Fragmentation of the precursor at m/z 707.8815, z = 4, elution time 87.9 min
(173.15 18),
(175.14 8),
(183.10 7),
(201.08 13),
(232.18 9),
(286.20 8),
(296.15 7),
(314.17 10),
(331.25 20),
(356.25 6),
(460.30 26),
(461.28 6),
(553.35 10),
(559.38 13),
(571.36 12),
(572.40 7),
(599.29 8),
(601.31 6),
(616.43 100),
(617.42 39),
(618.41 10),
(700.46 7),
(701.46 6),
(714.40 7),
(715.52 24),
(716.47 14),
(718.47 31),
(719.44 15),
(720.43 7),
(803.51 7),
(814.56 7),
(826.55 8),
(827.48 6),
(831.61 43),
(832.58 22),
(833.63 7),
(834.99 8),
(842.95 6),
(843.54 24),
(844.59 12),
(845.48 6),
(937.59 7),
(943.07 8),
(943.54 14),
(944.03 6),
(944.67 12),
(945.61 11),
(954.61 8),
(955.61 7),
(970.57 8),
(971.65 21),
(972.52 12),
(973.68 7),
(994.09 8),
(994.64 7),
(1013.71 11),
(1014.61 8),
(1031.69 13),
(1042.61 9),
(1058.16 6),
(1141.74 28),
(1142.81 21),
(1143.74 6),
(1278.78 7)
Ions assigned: 175.14 -> y1 +R, 232.18 -> y2 +G, 331.25 -> y3 +V, 460.30 -> y4 +E, 559.38 -> y5 +V, 616.43 -> y6 +G, 715.52 -> y7 +V, 843.54 -> y8 +Q, 971.65 -> y9 +Q, 1141.74 -> y11 +GI, 1278.78 -> y12 +H, 842.95 -> y15++ +YNE, 943.07 -> y17++ +SI, 356.25 -> b3 +(+57.02)-KGI, 571.36 -> b5 +QS, 286.20 -> b5++, 718.47 -> b6 +F, 831.61 -> b7 +L, 1031.69 -> b9 +LS, 314.17 -> y3-NH3, 826.55 -> y8-NH3, 954.61 -> y9-NH3, 553.35 -> b5-H2O, 700.46 -> b6-H2O, 814.56 -> b7-NH3, 1013.71 -> b9-H2O, 803.51 -> a7, 461.28 -> y4 iso1, 617.42 -> y6 iso1, 716.47 -> y7 iso1, 719.44 -> b6 iso1, 832.58 -> b7 iso1, 972.52 -> y9 iso1, 1142.81 -> y11 iso1
Ranked matches:
- (+57.02)-KGIQSFLLSIYNEHGIQQVGVEVGR [0.65]
- K(+57.02)GIQSFLLSIYNEHGIQQVGVEVGR [0.05]

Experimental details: Proteolytic enzyme: trypsin. MS2 fragmentation method: HCD. MS2 resolution: low (0.5 m/z tolerance).